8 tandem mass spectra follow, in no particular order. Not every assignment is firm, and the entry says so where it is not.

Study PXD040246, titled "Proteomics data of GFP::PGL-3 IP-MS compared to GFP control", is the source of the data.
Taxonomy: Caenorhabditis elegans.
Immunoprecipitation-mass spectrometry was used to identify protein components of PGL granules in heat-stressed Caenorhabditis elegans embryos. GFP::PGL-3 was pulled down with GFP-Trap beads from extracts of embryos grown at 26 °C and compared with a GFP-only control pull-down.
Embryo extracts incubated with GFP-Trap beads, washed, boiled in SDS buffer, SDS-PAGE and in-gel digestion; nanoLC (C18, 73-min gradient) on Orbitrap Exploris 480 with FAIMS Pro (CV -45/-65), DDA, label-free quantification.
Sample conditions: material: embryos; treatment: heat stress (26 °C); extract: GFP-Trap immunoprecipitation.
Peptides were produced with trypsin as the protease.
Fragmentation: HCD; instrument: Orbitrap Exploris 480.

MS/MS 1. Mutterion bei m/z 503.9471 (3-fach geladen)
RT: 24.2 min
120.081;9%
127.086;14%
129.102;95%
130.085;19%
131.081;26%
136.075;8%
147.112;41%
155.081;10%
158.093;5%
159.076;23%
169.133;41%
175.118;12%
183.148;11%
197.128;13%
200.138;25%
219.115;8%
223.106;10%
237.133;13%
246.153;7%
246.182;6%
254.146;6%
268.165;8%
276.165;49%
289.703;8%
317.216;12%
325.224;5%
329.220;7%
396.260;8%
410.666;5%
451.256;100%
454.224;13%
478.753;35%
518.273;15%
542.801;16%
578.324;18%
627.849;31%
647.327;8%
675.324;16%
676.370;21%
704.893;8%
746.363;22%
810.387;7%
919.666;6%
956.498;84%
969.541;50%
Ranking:
1. TGPVAKPLAD(+57.02)ADAVK 0.40
2. TGPVAKPLADAD(+57.02)AVK 0.35
The fragments leave the site open.
Peak labels for the first candidate: 147.112 = y1; 246.182 = y2; 317.216 = y3; 675.324 = y6; 746.363 = y7; 956.498 = y9; 478.753 = y9++; 542.801 = y10++; 578.324 = y11++; 627.849 = y12++; 451.256 = y13+++; 704.893 = y14++; 159.076 = b2; 129.102 = y1-H2O; 130.085 = y1-NH3; 131.081 = a2; 254.146 = internal GPV; 268.165 = internal PVA; 396.260 = internal PVAK; 454.224 = internal PLAD(+57.02)

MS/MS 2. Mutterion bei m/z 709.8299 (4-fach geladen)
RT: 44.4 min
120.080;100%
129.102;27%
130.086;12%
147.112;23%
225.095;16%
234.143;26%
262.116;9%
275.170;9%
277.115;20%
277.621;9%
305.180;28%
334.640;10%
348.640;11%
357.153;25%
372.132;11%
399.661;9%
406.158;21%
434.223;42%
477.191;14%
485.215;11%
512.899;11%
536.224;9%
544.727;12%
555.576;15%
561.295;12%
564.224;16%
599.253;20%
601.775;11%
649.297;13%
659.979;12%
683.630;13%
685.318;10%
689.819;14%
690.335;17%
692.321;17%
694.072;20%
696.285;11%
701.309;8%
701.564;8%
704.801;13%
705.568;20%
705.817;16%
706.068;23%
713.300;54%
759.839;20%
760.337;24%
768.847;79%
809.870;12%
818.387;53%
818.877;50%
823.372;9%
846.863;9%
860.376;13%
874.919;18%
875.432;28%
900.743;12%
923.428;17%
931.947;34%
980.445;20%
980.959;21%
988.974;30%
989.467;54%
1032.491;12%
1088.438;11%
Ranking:
1. HSM(+15.99)LNNFNNIVPQQLNEVENTAQK and a calcium ion in place of two protons (+37.947 Da), position not fixed by the fragments 0.90
Peak labels: 147.112 = y1; 275.170 = y2; 561.295 = y5; 690.335 = y6; 768.847 = y13++; 818.387 = y14++; 874.919 = y15++; 931.947 = y16++; 988.974 = y17++; 225.095 = b2; 372.132 = b3; 485.215 = b4; 599.253 = b5; 713.300 = b6; 357.153 = b6++; 860.376 = b7; 1088.438 = b9; 544.727 = b9++; 129.102 = y1-H2O; 130.086 = y1-NH3; 759.839 = y13-H2O++; 760.337 = y13-NH3++; 809.870 = y14-NH3++; 923.428 = y16-NH3++; 980.445 = y17-NH3++; 649.297 = b6-CH4SO; 696.285 = b6-NH3; 348.640 = b6-NH3++; 536.224 = b9-NH3++; 818.877 = b14-NH3++; 875.432 = b15-NH3++; 705.568 = precursor-NH3++++; 262.116 = internal NF; 120.080 = imm F; 705.817 = precursor-NH3++++ M+1; 706.068 = precursor-NH3++++ M+2; 989.467 = y17++ M+1

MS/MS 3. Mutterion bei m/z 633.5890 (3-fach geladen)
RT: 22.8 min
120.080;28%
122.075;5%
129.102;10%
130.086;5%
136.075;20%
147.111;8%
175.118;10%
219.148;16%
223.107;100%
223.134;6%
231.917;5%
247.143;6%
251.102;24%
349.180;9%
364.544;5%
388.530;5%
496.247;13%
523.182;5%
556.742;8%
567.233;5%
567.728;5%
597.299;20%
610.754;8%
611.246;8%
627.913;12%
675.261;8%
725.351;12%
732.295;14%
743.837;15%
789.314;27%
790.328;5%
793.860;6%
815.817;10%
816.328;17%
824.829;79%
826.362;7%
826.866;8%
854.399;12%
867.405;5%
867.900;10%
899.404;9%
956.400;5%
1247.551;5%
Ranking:
1. SYANNESPC(+57.02)EQTFSSR plus a sodium ion in place of a proton (+21.982 Da), site not determined 0.90
Peak labels: 175.118 = y1; 349.180 = y3; 496.247 = y4; 597.299 = y5; 725.351 = y6; 567.233 = y9++; 610.754 = y10++; 675.261 = y11++; 732.295 = y12++; 789.314 = y13++; 824.829 = y14++; 251.102 = b2; 815.817 = y14-H2O++; 816.328 = y14-NH3++; 223.107 = a2; 627.913 = precursor-NH3+++; 120.080 = imm F; 136.075 = imm Y

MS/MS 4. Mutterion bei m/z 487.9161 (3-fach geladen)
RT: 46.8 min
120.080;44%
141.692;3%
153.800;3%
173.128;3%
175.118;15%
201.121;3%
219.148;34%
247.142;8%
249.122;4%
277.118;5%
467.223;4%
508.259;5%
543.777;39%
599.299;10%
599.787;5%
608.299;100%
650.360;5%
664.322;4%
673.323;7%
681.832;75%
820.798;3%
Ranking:
1. VFEALTETQFVR, carrying a sodium ion in place of a proton (+21.982 Da) at an undetermined site 0.90
Peak labels: 175.118 = y1; 650.360 = y5; 508.259 = y8++; 543.777 = y9++; 608.299 = y10++; 681.832 = y11++; 247.142 = b2; 599.299 = y10-H2O++; 599.787 = y10-NH3++; 673.323 = y11-NH3++; 219.148 = a2; 249.122 = internal FE-CO; 277.118 = internal FE; 120.080 = imm F

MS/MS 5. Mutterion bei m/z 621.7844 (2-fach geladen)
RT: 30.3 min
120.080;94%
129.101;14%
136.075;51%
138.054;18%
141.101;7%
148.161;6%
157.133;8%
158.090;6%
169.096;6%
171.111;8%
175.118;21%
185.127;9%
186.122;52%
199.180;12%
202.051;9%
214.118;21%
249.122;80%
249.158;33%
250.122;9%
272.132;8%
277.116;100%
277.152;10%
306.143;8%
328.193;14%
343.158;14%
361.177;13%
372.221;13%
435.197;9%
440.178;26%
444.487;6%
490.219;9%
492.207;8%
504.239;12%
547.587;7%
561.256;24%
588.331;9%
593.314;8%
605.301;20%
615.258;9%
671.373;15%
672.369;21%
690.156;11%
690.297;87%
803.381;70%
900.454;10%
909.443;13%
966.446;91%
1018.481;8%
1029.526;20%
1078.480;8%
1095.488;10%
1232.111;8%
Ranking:
1. FEYIEAEE(+57.02)R 0.70
2. FEYIEAE(+57.02)ER 0.05
The fragments leave the site open.
Peak labels for the first candidate: 175.118 = y1; 361.177 = y2; 490.219 = y3; 561.256 = y4; 690.297 = y5; 803.381 = y6; 966.446 = y7; 1095.488 = y8; 277.116 = b2; 440.178 = b3; 158.090 = y1-NH3; 272.132 = y4-H2O++; 249.122 = a2; 249.158 = internal YI-CO; 277.152 = internal YI; 120.080 = imm F; 136.075 = imm Y

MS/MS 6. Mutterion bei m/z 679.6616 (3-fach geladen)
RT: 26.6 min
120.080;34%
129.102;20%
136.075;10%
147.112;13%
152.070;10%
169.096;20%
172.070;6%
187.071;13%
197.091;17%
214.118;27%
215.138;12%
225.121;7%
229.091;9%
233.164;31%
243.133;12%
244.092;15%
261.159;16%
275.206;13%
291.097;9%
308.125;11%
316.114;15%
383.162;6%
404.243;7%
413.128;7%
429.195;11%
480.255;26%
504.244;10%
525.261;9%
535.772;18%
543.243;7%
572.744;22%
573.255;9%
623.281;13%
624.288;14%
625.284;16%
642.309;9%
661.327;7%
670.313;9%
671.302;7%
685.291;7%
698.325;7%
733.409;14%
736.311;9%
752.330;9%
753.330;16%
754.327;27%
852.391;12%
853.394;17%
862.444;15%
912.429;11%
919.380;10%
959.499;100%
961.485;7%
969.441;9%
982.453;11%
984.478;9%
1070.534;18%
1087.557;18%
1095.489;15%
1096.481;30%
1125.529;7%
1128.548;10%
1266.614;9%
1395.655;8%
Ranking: unidentified

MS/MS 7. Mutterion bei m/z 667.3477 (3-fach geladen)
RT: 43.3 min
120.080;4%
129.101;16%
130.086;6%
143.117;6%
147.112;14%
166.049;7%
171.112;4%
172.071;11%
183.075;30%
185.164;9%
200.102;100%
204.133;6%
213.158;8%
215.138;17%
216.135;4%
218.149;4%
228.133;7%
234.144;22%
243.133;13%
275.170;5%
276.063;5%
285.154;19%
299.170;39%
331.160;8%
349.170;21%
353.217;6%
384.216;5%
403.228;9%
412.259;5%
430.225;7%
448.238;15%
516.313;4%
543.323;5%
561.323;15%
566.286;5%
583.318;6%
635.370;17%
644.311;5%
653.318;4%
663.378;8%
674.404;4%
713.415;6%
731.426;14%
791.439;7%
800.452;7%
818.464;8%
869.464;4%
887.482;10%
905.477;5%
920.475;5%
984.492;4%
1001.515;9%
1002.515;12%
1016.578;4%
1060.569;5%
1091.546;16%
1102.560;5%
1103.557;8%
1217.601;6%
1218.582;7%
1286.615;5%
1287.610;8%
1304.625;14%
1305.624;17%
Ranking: no peptide assigned

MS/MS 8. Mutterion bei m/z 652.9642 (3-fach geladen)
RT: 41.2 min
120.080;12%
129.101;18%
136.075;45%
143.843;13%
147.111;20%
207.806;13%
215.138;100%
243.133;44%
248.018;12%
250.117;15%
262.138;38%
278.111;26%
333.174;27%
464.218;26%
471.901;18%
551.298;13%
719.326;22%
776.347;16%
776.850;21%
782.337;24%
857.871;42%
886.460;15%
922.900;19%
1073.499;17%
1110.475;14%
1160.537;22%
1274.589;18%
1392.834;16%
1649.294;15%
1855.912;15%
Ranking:
1. LEYNYNSHN(-17.03)VYIMADK 0.65
Peak labels: 147.111 = y1; 262.138 = y2; 333.174 = y3; 464.218 = y4; 1073.499 = y9; 1160.537 = y10; 1274.589 = y11; 719.326 = y12++; 776.347 = y13++; 857.871 = y14++; 243.133 = b2; 129.101 = y1-H2O; 215.138 = a2; 250.117 = internal YN-CO; 278.111 = internal YN; 136.075 = imm Y; 776.850 = y13++ M+1